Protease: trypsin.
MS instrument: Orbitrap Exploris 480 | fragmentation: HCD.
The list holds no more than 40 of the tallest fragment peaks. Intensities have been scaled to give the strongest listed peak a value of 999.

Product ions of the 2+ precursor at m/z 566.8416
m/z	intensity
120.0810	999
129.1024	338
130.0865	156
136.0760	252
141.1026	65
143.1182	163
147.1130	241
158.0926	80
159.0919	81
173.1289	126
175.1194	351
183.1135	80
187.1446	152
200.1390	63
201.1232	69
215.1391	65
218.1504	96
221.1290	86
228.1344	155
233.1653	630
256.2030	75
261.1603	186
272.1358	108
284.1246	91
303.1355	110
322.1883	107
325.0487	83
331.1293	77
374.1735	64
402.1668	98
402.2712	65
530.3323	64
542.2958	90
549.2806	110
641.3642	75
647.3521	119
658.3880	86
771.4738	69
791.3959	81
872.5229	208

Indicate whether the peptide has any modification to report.
None to report.

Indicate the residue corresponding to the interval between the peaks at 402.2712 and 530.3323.
The interval measures 128.0611 and matches glutamine (Q), residue mass 128.0586.

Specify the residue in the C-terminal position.
K, that is, lysine.

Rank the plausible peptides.
1) FITLQQAIAK: near certain, 99%

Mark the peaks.
120.08 [imm. F] | 129.10 [y1-H2O] | 130.09 [y1-NH3] | 147.11 [y1] | 187.14 [internal IT-CO] | 200.14 [y2-H2O] | 201.12 [y2-NH3] | 215.14 [internal IT] | 218.15 [y2] | 233.17 [a2] | 261.16 [b2] | 402.27 [y4] | 530.33 [y5] | 641.36 [y6-NH3] | 658.39 [y6] | 771.47 [y7] | 872.52 [y8]

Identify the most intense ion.
m/z 120.0810 is due to imm. F, that is, the immonium ion of phenylalanine.

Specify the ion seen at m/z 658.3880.
The peak at m/z 658.3880 is y6: the last 6 residues (QQAIAK), charge 1+.

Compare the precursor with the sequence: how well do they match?
From the calculated m/z, 566.8399, an error of +3.0 ppm follows.

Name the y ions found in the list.
y1, y2, y4, y5, y6, y7 and y8.